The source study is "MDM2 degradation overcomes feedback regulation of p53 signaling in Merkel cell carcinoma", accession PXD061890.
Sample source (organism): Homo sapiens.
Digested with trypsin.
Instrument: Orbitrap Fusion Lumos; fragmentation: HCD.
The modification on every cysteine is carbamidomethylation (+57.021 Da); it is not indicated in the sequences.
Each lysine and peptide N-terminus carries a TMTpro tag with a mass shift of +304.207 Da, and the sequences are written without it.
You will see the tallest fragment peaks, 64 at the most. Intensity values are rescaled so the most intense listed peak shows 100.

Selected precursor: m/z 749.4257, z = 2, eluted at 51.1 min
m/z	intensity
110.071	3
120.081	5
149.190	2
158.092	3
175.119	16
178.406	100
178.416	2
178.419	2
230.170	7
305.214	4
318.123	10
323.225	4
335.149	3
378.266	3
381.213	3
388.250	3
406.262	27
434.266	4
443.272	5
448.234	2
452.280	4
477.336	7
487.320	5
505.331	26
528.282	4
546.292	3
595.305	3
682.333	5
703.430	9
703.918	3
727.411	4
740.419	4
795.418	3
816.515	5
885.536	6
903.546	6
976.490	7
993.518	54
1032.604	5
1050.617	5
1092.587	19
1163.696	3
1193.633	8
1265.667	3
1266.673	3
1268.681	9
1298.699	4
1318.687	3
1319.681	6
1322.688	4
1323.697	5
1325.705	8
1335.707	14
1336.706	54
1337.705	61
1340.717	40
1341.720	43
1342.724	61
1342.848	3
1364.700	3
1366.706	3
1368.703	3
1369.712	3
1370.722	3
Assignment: TVPTISFICR
Certainty: almost certain, 99%
Mods: only the fixed ones; Formula: C61[13C]7H113N15[15N]2O18S; Theoretical neutral mass: 1496.8346 Da; Mass error: +1.5 ppm; Explained intensity: 33%; Bonds covered: 8 of 9; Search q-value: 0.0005; Protein: DNA primase small subunit (PRIM1, P49642); Measured neutral mass: 1496.837 Da; Termini: one end was not made by the enzyme; Stretches of unproven order: P3-T4
Fragment annotation:
- 175.12: y1
- 335.15: y2
- 448.23: y3
- 595.31: y4
- 682.33: y5
- 795.42: y6
- 993.52: y8
- 1092.59: y9
- 406.26: b1
- 505.33: b2
- 703.43: b4
- 816.52: b5
- 903.55: b6
- 1050.62: b7
- 1163.70: b8
- 158.09: y1-NH3
- 318.12: y2-NH3
- 976.49: y8-NH3
- 487.32: b2-H2O
- 885.54: b6-H2O
- 1032.60: b7-H2O
- 378.27: a1
- 477.34: a2
- 740.42: precursor-H2O^2
- 546.29: int PTISF
- 120.08: imm F
- 305.21: intact tag